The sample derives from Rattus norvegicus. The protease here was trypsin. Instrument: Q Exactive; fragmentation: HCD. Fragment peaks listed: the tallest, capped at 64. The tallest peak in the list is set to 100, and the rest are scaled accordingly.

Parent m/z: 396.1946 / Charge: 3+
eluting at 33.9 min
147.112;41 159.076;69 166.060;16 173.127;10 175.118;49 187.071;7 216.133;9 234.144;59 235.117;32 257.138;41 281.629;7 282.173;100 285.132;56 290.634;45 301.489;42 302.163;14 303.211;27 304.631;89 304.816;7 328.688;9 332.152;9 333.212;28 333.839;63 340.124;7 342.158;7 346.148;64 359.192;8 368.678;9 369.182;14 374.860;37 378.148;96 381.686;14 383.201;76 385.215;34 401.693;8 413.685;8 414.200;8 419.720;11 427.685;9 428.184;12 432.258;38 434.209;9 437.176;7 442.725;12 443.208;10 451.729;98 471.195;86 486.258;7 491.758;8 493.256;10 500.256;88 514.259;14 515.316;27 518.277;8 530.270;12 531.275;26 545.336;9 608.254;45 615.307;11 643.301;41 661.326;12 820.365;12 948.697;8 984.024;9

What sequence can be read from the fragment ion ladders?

The precursor at m/z 396.1946, charge 3+, has a neutral mass of 1185.562 Da.

Take water plus a proton (19.018) as the start and read the y series from the C-terminus:
y1 147.112: +128.094 = K
y2 234.144: +87.032 = S
y3 333.212: +99.068 = V
Mass difference, last y ion to MH+: 853.36 = a stretch that the mass alone does not identify

b series from the N-terminal end, starting value H+ (1.007):
b2 285.132: +284.125 = possibly F + H
b3 342.158: +57.026 = G
b4 471.195: +129.037 = E
b5 608.254: +137.059 = H

b 608.254 plus y 333.212 differs from the neutral mass plus two protons by 246.11 = possibly M(+15.99) + V

So far the sequence reads [284.125 Da]GEH[246.11 Da]VSK, with masses in place of the unread parts.

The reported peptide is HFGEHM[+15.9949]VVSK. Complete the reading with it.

Gap 284.125 -> HF (284.127)
Gap 246.11 -> M[+15.9949]V (246.104)
The whole peptide comes to 1185.560 Da, against 1185.562 measured.

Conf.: near certain
Interpreted peaks:
ion	m/z
y1	147.112
y2	234.144
y3	333.212
b2	285.132
b3	342.158
b4	471.195
b5	608.254
b5^2	304.631
b6^2	378.148
b7^2	427.685
y2-H2O	216.133
y5-CH4SO	515.316
y7-H2O^2	414.200
y8-NH3^2	443.208
a2	257.138
precursor-CH4SO^3	374.860